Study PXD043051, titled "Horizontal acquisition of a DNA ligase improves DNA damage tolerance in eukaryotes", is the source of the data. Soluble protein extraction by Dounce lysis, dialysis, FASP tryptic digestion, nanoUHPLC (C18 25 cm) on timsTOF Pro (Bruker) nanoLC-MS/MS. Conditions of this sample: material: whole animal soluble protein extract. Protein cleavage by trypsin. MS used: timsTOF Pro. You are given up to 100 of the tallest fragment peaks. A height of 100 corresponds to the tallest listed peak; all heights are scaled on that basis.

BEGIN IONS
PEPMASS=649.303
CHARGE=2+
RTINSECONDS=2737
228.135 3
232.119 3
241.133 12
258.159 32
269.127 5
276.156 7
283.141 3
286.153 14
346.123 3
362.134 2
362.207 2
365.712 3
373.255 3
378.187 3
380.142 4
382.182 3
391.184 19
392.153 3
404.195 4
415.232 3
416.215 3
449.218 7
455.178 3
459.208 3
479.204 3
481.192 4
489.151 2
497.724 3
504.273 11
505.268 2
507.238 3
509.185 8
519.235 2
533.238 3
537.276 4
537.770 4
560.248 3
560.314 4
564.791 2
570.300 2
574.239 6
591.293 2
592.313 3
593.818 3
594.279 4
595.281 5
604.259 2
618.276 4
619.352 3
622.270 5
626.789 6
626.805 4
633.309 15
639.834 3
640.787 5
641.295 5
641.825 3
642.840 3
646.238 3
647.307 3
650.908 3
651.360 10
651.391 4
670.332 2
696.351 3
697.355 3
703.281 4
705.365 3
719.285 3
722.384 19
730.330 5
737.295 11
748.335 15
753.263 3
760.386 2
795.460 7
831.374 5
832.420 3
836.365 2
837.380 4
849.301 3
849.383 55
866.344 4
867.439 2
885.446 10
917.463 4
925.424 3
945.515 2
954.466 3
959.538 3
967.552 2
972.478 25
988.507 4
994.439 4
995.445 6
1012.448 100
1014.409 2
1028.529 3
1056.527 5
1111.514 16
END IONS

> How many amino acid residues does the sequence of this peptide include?
A total of 10 residues.

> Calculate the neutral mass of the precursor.
First m/z − 1.00728, then × 2: 1296.591 Da.

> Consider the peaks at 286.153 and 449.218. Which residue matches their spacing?
The distance between the peaks is 163.065, which fits the residue mass of tyrosine (Y), 163.063.

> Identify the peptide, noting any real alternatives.
WVYTDEIDEK
Posterior probability: 99%
Close rivals: -

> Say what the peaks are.
a2 258.159; y2 276.156; b2 286.153; internal-TDE 346.123; internal-YTD-H2O 362.134; internal-YTD 380.142; y3 391.184; b3 449.218; internal-TDEI 459.208; y8-H2O^2+ 497.724; internal-YTDE 509.185; y5 633.309; precursor-NH3^2+ 640.787; precursor-NH3^2+ iso1 641.295; y6-H2O 730.330; y6 748.335; y7-H2O 831.374; y7 849.383; y8-H2O 994.439; y8 1012.448; y9 1111.514

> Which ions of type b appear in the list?
b2 and b3.

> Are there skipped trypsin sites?
None were missed.